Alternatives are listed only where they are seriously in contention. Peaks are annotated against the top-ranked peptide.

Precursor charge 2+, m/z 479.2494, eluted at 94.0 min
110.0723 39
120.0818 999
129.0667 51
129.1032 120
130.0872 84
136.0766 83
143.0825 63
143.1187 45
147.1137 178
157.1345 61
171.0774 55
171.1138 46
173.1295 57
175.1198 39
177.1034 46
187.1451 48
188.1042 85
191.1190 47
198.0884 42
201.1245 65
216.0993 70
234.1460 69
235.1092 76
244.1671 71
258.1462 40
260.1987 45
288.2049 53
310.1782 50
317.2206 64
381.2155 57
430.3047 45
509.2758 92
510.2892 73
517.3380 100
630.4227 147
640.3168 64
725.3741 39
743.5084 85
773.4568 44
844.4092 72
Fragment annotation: 147.11 y1+ +K, 234.15 y2+ +S, 381.22 y3+ +F, 509.28 y5+ +GA, 640.32 y6+ +M, 844.41 y8+ +GF, 171.11 b2+ +LG, 129.10 y1-H2O+, 130.09 y1-NH3+, 143.12 a2+, 129.07 int. GA, 235.11 int. FS, 120.08 imm F
Best hit: LGFMGAFSK, probability 99%
PTMs: none; Elemental formula: C45H68N10O11S; Precursor mass error: +5.5 ppm; Explained intensity: 54%; Backbone bonds with an ion: 7 of 8; From protein: dihydrolipoyllysine-residue succinyltransferase (KGD2, A0A1D8PTH3); Position in protein: 267-275; Organism: Candida albicans; Precursor neutral mass: 956.484 Da; Residues whose order the peaks leave open: G5-A6
Likely also present: NTLLSLGLK, charge 2, m/z 479.80; its peaks: 216.10 b2+, 260.20 y2+, 317.22 y3+, 430.30 y4+, 517.34 y5+, 630.42 y6+, 743.51 y7+

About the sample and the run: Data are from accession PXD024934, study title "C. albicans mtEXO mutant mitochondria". Taxon: Candida albicans. The sample: material: isolated mitochondria; extract: FASP trypsin digest. Digestion of the proteins employed trypsin. Instrument and fragmentation method: LTQ Orbitrap Elite, HCD.